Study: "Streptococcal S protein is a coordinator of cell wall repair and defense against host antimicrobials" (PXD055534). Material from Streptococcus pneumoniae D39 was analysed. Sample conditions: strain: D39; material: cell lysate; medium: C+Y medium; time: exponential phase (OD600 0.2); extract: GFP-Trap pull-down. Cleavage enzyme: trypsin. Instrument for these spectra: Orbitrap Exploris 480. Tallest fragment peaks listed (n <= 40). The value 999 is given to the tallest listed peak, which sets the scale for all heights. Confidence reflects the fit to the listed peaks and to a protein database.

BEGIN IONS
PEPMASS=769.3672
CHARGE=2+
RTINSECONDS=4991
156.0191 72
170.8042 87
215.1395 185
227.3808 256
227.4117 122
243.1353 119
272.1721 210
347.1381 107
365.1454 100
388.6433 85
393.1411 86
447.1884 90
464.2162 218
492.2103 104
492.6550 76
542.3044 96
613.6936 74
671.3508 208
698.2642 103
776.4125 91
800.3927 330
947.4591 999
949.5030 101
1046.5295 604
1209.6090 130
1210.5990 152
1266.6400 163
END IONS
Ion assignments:
* 272.1721 = y2 +PR
* 542.3044 = y5 +NGV
* 671.3508 = y6 +E
* 800.3927 = y7 +E
* 947.4591 = y8 +F
* 1046.5295 = y9 +V
* 492.2103 = b5
* 464.2162 = a5
* 393.1411 = GDGY internal
Call: VGDGYVFEENGVPR
Certainty: very strong
Other candidates: none found
Modified residues: none | Elemental formula: C68H100N18O23 | Intensity explained: 57% | Bond coverage: 6 of 13 | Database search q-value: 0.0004